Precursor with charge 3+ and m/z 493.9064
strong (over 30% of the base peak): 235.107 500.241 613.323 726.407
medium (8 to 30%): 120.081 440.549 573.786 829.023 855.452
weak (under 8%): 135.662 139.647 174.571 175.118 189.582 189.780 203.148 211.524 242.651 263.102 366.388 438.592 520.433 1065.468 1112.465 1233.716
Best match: DFASGFELLGMHR
Match confidence: 99%
Other candidates: n/a
Modified residues: none | Formula: C66H98N18O19S | Calculated monoisotopic mass: 1478.6976 Da | Share of listed intensity explained: 73% | Stretches of unproven order: D1-F2, S4-F6, G10-H12
Ion assignments: 120.081 is immonium F, 175.118 is y1, 235.107 is a2, 263.102 is b2, 500.241 is y4, 573.786 is y10++, 613.323 is y5, 726.407 is y6, 855.452 is y7

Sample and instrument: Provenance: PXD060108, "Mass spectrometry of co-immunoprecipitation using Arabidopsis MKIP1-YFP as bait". Sample origin: Arabidopsis thaliana. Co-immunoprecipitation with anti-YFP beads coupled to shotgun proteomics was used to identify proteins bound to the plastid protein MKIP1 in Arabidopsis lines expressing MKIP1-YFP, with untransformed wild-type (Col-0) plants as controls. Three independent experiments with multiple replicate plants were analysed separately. Recorded for this sample: strain: Col-0; extract: anti-YFP co-immunoprecipitate. Digestion of the proteins employed trypsin. Measured on Q Exactive. The peak lists were processed by MaxQuant, which moves fragments of known charge to their 1+ m/z.